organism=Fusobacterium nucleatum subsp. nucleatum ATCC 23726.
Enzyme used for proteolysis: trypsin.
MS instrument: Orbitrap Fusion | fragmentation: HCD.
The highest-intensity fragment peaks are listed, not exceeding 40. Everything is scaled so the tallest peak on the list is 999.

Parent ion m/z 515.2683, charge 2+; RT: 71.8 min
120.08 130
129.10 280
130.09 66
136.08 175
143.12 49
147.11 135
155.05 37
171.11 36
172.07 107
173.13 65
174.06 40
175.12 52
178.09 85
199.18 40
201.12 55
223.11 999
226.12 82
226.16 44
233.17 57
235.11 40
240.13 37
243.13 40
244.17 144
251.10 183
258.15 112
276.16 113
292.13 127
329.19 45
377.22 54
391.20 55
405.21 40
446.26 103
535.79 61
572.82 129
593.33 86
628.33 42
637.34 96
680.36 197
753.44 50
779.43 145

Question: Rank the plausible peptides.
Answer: SYVSFGIEK
Posterior probability: 0.99

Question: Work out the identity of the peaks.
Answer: 147.11 = y1+; 276.16 = y2+; 446.26 = y4+; 593.33 = y5+; 680.36 = y6+; 779.43 = y7+; 251.10 = b2+; 129.10 = y1-H2O+; 130.09 = y1-NH3+; 258.15 = y2-H2O+; 223.11 = a2+; 143.12 = internal GI-CO; 171.11 = internal GI; 235.11 = internal SF; 243.13 = internal IE; 292.13 = internal SFG; 391.20 = internal VSFG; 405.21 = internal SFGI; 120.08 = imm(F); 136.08 = imm(Y)

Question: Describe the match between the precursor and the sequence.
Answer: Calculation gives m/z 515.2662, hence an error of +4.1 ppm.

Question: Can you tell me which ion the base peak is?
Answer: m/z 223.11: a2+, the first 2 residues (SY), charge 1+, minus CO.

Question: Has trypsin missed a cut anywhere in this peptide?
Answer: There are none.

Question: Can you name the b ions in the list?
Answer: b2.